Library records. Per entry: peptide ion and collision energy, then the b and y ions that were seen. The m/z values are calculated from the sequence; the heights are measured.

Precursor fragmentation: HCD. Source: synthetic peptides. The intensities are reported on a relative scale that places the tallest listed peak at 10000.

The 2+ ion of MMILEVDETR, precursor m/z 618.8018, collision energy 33
861.431 : 10000 <y7+>
263.088 : 6904 <b2+>
748.347 : 6797 <y6+>
619.305 : 6577 <y5+>
974.515 : 5859 <y8+>
175.119 : 2944 <y1+>
276.167 : 2346 <y2+>
376.172 : 1958 <b3+>
405.209 : 1810 <y3+>
1105.556 : 1375 <y9+>
520.236 : 1218 <y4+>

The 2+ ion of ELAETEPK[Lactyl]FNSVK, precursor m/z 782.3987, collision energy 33
891.493 : 10000 <y7+>
1121.584 : 3083 <y9+>
243.134 : 2485 <b2+>
1321.663 : 1809 <y11+>
446.250 : 1721 <y7++>
594.325 : 1603 <y5+>
1020.536 : 1566 <y8+>
1250.626 : 1411 <y10+>
447.256 : 1159 <y4+>
314.171 : 793 <b3+>
794.441 : 562 <y6+>
147.113 : 518 <y1+>
333.213 : 452 <y3+>
443.214 : 248 <b4+>
246.181 : 223 <y2+>
544.261 : 203 <b5+>
673.304 : 87 <b6+>

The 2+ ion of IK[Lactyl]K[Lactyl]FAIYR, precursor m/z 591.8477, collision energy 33
869.488 : 10000 <y6+>
669.372 : 5737 <y5+>
1069.604 : 2876 <y7+>
314.207 : 2593 <b2+>
522.303 : 1947 <y4+>
535.306 : 1382 <y7++>
175.119 : 1344 <y1+>
338.182 : 1174 <y2+>
514.324 : 763 <b3+>
451.266 : 723 <y3+>
435.248 : 182 <y6++>
732.429 : 163 <b5+>